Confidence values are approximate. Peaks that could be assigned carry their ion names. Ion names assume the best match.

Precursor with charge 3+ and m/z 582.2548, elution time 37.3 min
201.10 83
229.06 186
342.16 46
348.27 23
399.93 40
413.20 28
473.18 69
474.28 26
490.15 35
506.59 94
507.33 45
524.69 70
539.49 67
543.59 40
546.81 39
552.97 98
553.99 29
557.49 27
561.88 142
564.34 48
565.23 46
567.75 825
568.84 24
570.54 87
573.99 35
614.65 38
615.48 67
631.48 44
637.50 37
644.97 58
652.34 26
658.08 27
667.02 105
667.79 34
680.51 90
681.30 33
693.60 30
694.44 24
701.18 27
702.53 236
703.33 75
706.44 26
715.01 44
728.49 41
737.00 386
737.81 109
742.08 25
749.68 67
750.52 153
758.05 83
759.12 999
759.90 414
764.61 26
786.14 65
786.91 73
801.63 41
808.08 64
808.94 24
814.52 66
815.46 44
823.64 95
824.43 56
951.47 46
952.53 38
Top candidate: no peptide assigned
Observed mass: 1743.743 Da

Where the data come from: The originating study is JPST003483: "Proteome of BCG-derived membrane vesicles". Sample organism: Mycobacterium tuberculosis variant bovis BCG. Sample details: strain: BCG; material: membrane vesicles; extract: SDS-PAGE in-gel tryptic digest. Protease used: trypsin. Data were collected on LTQ Orbitrap Velos Pro. Low-resolution MS/MS; allow 0.5 m/z on fragment masses.